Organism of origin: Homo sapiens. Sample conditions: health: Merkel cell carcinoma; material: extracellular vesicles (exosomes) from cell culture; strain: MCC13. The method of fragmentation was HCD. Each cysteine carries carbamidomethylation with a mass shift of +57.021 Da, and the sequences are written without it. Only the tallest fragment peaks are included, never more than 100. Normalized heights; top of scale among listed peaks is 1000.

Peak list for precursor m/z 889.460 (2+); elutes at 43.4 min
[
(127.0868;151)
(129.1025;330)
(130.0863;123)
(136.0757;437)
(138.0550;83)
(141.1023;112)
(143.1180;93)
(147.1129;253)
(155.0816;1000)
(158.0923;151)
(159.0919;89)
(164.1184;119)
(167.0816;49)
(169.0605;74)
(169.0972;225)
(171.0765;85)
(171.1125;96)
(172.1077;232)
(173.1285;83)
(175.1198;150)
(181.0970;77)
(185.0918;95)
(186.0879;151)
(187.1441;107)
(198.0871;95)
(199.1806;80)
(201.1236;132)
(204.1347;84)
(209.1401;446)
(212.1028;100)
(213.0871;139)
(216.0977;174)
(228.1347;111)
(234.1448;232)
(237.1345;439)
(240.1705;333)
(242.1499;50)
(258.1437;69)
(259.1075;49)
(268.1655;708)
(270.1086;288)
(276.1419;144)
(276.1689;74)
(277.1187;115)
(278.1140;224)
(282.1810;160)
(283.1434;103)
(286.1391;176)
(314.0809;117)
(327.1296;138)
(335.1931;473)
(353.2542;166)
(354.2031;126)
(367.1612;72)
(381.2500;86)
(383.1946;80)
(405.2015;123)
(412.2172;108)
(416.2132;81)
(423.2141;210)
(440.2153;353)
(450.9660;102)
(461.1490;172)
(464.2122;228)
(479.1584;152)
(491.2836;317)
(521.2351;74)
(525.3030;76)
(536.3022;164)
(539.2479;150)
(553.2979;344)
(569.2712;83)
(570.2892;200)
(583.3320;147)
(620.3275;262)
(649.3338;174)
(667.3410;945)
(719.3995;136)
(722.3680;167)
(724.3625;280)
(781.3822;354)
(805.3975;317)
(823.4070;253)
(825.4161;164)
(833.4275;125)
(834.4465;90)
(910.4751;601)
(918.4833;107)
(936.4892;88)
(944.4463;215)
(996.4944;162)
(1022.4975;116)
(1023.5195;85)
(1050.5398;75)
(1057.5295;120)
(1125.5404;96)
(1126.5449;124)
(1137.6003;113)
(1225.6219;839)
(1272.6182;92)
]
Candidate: IGDPGIPALYGGPPGPDGK
Confidence: very high
Modifications: none | Molecular formula: C81H124N20O25 | Calculated monoisotopic mass: 1776.9046 Da | Explained intensity: 40% | Cleavages seen: 14 of 18 | Protein: Collagen alpha-2(IV) chain (COL4A2, P08572) | Protein positions: 412-430 | Precursor neutral mass: 1776.905 Da | Stretches of unproven order: I1-G2, P7-A8, P14-G15, P16-D17
Peak identities: 129.1025 (y1-H2O), 130.0863 (y1-NH3), 136.0757 (immonium Y), 143.1180 (a2), 147.1129 (y1), 171.1125 (b2), 204.1347 (y2), 212.1028 (int GGP), 258.1437 (a3), 268.1655 (int PGI), 270.1086 (int GDP), 278.1140 (int YGG), 282.1810 (int IPA), 286.1391 (b3), 327.1296 (int GDPG), 367.1612 (int PGPD), 383.1946 (b4), 412.2172 (a5), 416.2132 (y4), 440.2153 (b5), 464.2122 (y10-NH3^2+), 521.2351 (int PPGPDG), 525.3030 (a6), 553.2979 (b6), 570.2892 (y6), 649.3338 (y7-H2O), 667.3410 (y7), 724.3625 (y8), 781.3822 (y9), 944.4463 (y10), 1057.5295 (y11), 1225.6219 (y13)
Likely interfering peptide: HVWLGETINAGSQFEYNVEGVTSK (3+, m/z 889.10): 234.1448 (y2), 237.1345 (b2), 335.1931 (y3), 423.2141 (b3), 491.2836 (y5), 536.3022 (b4), 620.3275 (y6), 823.4070 (b7), 936.4892 (b8), 996.4944 (y9), 1050.5398 (b9), 1125.5404 (y10), 1272.6182 (y11)